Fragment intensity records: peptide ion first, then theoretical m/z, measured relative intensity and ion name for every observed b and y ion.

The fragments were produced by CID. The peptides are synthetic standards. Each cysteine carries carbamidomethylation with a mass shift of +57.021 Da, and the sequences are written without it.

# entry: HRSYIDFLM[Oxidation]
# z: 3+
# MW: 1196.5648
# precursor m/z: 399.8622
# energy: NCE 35
│ m/z │ Intensity │ label │
│ 166.053 │ 0.293 │ y1 │
│ 191.103 │ 0.004 │ b3^2 │
│ 272.635 │ 0.002 │ b4^2 │
│ 279.137 │ 0.030 │ y2 │
│ 294.167 │ 0.025 │ b2 │
│ 329.177 │ 0.018 │ b5^2 │
│ 381.199 │ 0.101 │ b3 │
│ 386.690 │ 0.038 │ b6^2 │
│ 426.206 │ 0.006 │ y3 │
│ 460.225 │ 0.352 │ b7^2 │
│ 516.767 │ 1.000 │ b8^2 │
│ 530.760 │ 0.005 │ y8^2 │
│ 541.233 │ 0.007 │ y4 │
│ 654.317 │ 0.002 │ y5 │
│ 657.347 │ 0.001 │ b5 │
│ 772.374 │ 0.003 │ b6 │
│ 904.412 │ 0.002 │ y7 │
│ 919.442 │ 0.014 │ b7 │

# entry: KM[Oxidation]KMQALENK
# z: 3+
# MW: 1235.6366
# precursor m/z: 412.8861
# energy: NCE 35
│ m/z │ Intensity │ label │
│ 131.081 │ 0.011 │ y2^2 │
│ 147.113 │ 0.066 │ y1 │
│ 252.145 │ 0.023 │ y4^2 │
│ 261.156 │ 0.637 │ y2 │
│ 268.140 │ 0.022 │ b4^2 │
│ 276.138 │ 0.033 │ b2 │
│ 287.663 │ 0.007 │ y5^2 │
│ 332.169 │ 0.047 │ b5^2 │
│ 351.693 │ 0.039 │ y6^2 │
│ 390.198 │ 0.161 │ y3 │
│ 404.233 │ 0.306 │ b3 │
│ 424.230 │ 0.073 │ b7^2 │
│ 481.260 │ 0.186 │ y8^2 │
│ 488.751 │ 0.553 │ b8^2 │
│ 503.282 │ 0.225 │ y4 │
│ 535.273 │ 0.023 │ b4 │
│ 545.773 │ 0.317 │ b9^2 │
│ 554.778 │ 1.000 │ y9^2 │
│ 574.320 │ 0.167 │ y5 │
│ 702.378 │ 0.025 │ y6 │
│ 734.369 │ 0.011 │ b6 │
│ 833.419 │ 0.021 │ y7 │
│ 961.514 │ 0.006 │ y8 │

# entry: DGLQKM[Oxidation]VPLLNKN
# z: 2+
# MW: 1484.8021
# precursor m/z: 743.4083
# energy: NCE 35
│ m/z │ Intensity │ label │
│ 261.156 │ 0.021 │ y2 │
│ 286.140 │ 0.041 │ b3 │
│ 345.168 │ 0.005 │ b6^2 │
│ 375.199 │ 0.085 │ y3 │
│ 414.198 │ 0.042 │ b4 │
│ 443.229 │ 0.048 │ b8^2 │
│ 488.283 │ 0.049 │ y4 │
│ 499.771 │ 0.032 │ b9^2 │
│ 542.293 │ 0.034 │ b5 │
│ 556.313 │ 0.068 │ b10^2 │
│ 600.842 │ 0.069 │ y10^2 │
│ 601.367 │ 0.069 │ y5 │
│ 613.334 │ 0.028 │ b11^2 │
│ 657.384 │ 0.048 │ y11^2 │
│ 677.382 │ 0.365 │ b12^2 │
│ 685.895 │ 1.000 │ y12^2 │
│ 689.329 │ 0.063 │ b6 │
│ 698.420 │ 0.531 │ y6 │
│ 788.397 │ 0.434 │ b7 │
│ 797.488 │ 0.056 │ y7 │
│ 885.450 │ 0.016 │ b8 │
│ 944.523 │ 0.098 │ y8 │
│ 998.534 │ 0.156 │ b9 │
│ 1072.618 │ 0.095 │ y9 │
│ 1111.618 │ 0.246 │ b10 │
│ 1200.677 │ 0.016 │ y10 │
│ 1225.661 │ 0.106 │ b11 │